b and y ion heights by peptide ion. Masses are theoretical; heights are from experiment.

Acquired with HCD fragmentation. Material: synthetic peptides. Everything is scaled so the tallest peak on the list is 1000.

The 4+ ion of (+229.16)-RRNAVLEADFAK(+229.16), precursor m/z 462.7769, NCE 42
224.160 = 20 <y2(2+)>
243.156 = 30 <b4(3+)>
276.178 = 30 <b5(3+)>
313.873 = 40 <b6(3+)>
328.711 = 50 <b3(2+)>
356.887 = 110 <b7(3+)>
364.230 = 80 <b4(2+)>
376.276 = 1000 <y1>
380.566 = 40 <b8(3+)>
386.271 = 40 <b1>
413.764 = 130 <b5(2+)>
418.909 = 40 <b9(3+)>
447.313 = 820 <y2>
470.306 = 140 <b6(2+)>
534.827 = 460 <b7(2+)>
570.346 = 130 <b8(2+)>
594.381 = 110 <y3>
627.859 = 640 <b9(2+)>

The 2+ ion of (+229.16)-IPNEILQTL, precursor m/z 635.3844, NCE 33
132.102 = 120 <y1>
233.150 = 360 <y2>
343.254 = 350 <b1>
361.208 = 60 <y3>
474.292 = 10 <y4>
554.350 = 90 <b3>
683.393 = 1000 <b4>
796.477 = 980 <b5>
909.561 = 570 <b6>
1037.619 = 180 <b7>

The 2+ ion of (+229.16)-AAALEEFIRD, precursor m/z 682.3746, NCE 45
290.146 = 170 <y2>
301.207 = 550 <b1>
372.244 = 550 <b2>
403.230 = 100 <y3>
443.282 = 1000 <b3>
550.298 = 290 <y4>
556.366 = 690 <b4>
679.341 = 190 <y5>
685.408 = 850 <b5>
808.384 = 40 <y6>
814.451 = 700 <b6>
921.468 = 40 <y7>
961.519 = 90 <b7>
992.505 = 50 <y8>
1063.542 = 80 <y9>

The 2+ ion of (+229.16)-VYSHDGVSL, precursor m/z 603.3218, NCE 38
110.071 = 150 <imm(H)>
132.102 = 20 <y1>
219.134 = 80 <y2>
329.239 = 50 <b1>
358.700 = 170 <b4(2+)>
416.214 = 780 <b5(2+)>
444.724 = 1000 <b6(2+)>
492.302 = 80 <b2>
494.258 = 80 <b7(2+)>
537.775 = 40 <b8(2+)>
579.334 = 260 <b3>
716.393 = 50 <b4>
831.420 = 50 <b5>
888.441 = 40 <b6>

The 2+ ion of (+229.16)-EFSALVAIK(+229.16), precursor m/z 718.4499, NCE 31
359.213 = 630 <b1>
376.276 = 1000 <y1>
489.360 = 410 <y2>
506.281 = 290 <b2>
560.397 = 630 <y3>
593.313 = 270 <b3>
659.465 = 410 <y4>
664.350 = 430 <b4>
772.549 = 220 <y5>
777.434 = 450 <b5>
843.586 = 170 <y6>
876.503 = 360 <b6>
930.619 = 190 <y7>
947.540 = 350 <b7>
1060.624 = 140 <b8>
1077.687 = 150 <y8>

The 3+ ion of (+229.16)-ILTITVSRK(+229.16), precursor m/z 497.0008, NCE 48
266.692 = 20 <y2(2+)>
310.208 = 150 <y3(2+)>
343.254 = 900 <b1>
359.742 = 40 <y4(2+)>
376.276 = 780 <y1>
410.266 = 30 <y5(2+)>
456.338 = 780 <b2>
466.808 = 40 <y6(2+)>
517.332 = 70 <y7(2+)>
532.377 = 20 <y2>
557.386 = 1000 <b3>
573.874 = 90 <y8(2+)>
619.409 = 40 <y3>
670.470 = 180 <b4>
718.477 = 30 <y4>
771.518 = 120 <b5>
819.525 = 80 <y5>
932.609 = 60 <y6>
957.618 = 30 <b7>
1033.657 = 70 <y7>
1146.741 = 50 <y8>

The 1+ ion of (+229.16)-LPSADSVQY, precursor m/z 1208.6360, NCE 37
310.140 = 20 <y2>
343.254 = 1000 <b1>
440.307 = 70 <b2>
527.339 = 160 <b3>
598.376 = 100 <b4>
713.403 = 640 <b5>
800.435 = 400 <b6>
866.389 = 50 <y8>
899.504 = 100 <b7>
1027.562 = 40 <b8>

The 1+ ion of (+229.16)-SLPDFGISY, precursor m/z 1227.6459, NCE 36
269.113 = 40 <y2>
317.202 = 1000 <b1>
430.286 = 660 <b2>
527.339 = 20 <b3>
642.366 = 700 <b4>
789.434 = 120 <b5>
798.367 = 20 <y7>
846.456 = 280 <b6>
959.540 = 40 <b7>
1046.572 = 10 <b8>

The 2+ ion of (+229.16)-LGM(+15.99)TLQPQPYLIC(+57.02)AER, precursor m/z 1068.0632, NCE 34
175.119 = 490 <y1>
304.162 = 50 <y2>
343.254 = 550 <b1>
375.199 = 120 <y3>
400.276 = 260 <b2>
535.229 = 230 <y4>
547.311 = 130 <b3>
648.359 = 170 <b4>
761.443 = 230 <b5>
889.501 = 550 <b6>
924.461 = 30 <y7>
1021.514 = 370 <y8>
1114.613 = 170 <b8>
1149.572 = 60 <y9>
1246.625 = 1000 <y10>
1374.683 = 190 <y11>
1487.767 = 200 <y12>
1588.815 = 80 <y13>
1600.897 = 20 <b12>
1792.872 = 20 <y15>

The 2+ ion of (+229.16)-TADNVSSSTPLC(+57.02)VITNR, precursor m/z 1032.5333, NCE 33
175.119 = 190 <y1>
331.218 = 250 <b1>
390.210 = 130 <y3>
402.255 = 150 <b2>
503.294 = 130 <y4>
517.282 = 1000 <b3>
602.362 = 70 <y5>
631.325 = 290 <b4>
730.393 = 330 <b5>
762.393 = 110 <y6>
817.425 = 100 <b6>
904.457 = 60 <b7>
972.530 = 250 <y8>
991.489 = 110 <b8>
1073.577 = 70 <y9>
1092.537 = 250 <b9>
1160.609 = 120 <y10>
1247.641 = 70 <y11>
1334.673 = 320 <y12>
1433.742 = 50 <y13>
1547.785 = 190 <y14>

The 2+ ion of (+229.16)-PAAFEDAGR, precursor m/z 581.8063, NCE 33
175.119 = 660 <y1>
232.140 = 30 <y2>
303.178 = 1000 <y3>
398.260 = 110 <b2>
418.204 = 90 <y4>
469.297 = 140 <b3>
547.247 = 10 <y5>
616.366 = 80 <b4>
694.315 = 30 <y6>
745.408 = 70 <b5>
765.353 = 40 <y7>
836.390 = 40 <y8>
860.435 = 420 <b6>
931.472 = 50 <b7>
988.494 = 90 <b8>

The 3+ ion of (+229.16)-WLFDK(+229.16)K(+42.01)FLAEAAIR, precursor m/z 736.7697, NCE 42
175.119 = 1000 <y1>
288.203 = 100 <y2>
359.240 = 90 <y3>
416.250 = 780 <b1>
430.277 = 660 <y4>
529.334 = 420 <b2>
559.320 = 100 <y5>
574.847 = 190 <b5(2+)>
630.357 = 240 <y6>
659.900 = 490 <b6(2+)>
676.402 = 170 <b3>
709.440 = 560 <y10(2+)>
733.434 = 490 <b7(2+)>
743.441 = 240 <y7>
766.954 = 100 <y11(2+)>
789.976 = 240 <b8(2+)>
791.429 = 580 <b4>
825.495 = 240 <b9(2+)>
840.488 = 130 <y12(2+)>
890.016 = 300 <b10(2+)>
890.509 = 600 <y8>
897.030 = 150 <y13(2+)>
925.534 = 90 <b11(2+)>
961.053 = 40 <b12(2+)>
1017.595 = 50 <b13(2+)>
1060.615 = 170 <y9>
1417.873 = 40 <y10>